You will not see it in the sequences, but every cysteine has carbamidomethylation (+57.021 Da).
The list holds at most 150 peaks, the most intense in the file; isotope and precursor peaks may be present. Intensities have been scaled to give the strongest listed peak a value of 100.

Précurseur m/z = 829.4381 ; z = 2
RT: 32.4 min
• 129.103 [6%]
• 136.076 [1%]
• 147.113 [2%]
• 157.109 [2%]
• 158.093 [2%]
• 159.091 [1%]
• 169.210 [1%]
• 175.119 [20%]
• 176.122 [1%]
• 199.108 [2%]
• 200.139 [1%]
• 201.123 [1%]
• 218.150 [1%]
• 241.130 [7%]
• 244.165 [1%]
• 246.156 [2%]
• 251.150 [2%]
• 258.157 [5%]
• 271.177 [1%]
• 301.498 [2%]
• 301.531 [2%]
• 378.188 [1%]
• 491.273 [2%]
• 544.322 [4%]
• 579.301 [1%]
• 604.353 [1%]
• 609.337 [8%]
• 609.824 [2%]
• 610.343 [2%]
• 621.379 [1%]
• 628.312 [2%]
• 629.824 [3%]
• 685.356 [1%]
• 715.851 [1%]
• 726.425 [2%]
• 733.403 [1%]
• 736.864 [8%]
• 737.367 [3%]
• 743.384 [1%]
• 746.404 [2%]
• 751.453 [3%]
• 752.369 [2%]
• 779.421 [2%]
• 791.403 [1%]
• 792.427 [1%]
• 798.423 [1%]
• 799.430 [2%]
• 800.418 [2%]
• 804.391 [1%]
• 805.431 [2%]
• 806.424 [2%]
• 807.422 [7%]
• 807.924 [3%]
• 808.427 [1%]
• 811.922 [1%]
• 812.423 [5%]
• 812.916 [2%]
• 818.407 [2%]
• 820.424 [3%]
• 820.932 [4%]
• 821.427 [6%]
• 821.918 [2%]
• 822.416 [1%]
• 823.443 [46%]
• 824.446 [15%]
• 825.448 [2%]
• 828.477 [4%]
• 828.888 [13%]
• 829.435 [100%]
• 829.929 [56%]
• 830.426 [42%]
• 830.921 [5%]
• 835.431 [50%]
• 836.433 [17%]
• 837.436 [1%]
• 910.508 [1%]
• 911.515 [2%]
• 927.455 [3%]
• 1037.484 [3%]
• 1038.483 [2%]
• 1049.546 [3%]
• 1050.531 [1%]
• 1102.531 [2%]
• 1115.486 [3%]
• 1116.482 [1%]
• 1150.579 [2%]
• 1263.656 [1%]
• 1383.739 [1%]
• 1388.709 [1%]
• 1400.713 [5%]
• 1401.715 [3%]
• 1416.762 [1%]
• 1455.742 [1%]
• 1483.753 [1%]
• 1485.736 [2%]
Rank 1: TRHLLSDPEYGTLR - secure
Precursor error: +2.0 ppm
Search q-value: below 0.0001
Organism: Streptomyces peucetius
Fragment assignments:
  175.12 y1
  609.34 y5
  835.43 y7
  1037.48 y9
  1150.58 y10
  1263.66 y11
  1400.71 y12
  258.16 b2
  621.38 b5
  823.44 b7
  1049.55 b9
  1483.75 b13
  157.11 y1-H2O
  158.09 y1-NH3
  271.18 y2-NH3
  818.41 y7-NH3
  241.13 b2-NH3
  378.19 b3-NH3
  491.27 b4-NH3
  604.35 b5-NH3
  805.43 b7-H2O
  806.42 b7-NH3
  820.42 p-H2O++
  820.93 p-NH3++
  829.44 p++
  201.12 int LS
  251.15 int HL
  136.08 immonium Y
  176.12 y1 isotope
  610.34 y5 isotope
  821.43 p-NH3++ isotope
  824.45 b7 isotope
  825.45 b7 2nd isotope
  829.93 p++ isotope
  830.43 p++ 2nd isotope
  830.92 p++ 3rd isotope
  836.43 y7 isotope
  837.44 y7 2nd isotope
  1038.48 y9 isotope
  1401.72 y12 isotope

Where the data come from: The sample derives from Streptomyces peucetius subsp. caesius. The peptides come from proteins digested with trypsin. Instrument and fragmentation method: Q Exactive HF, HCD.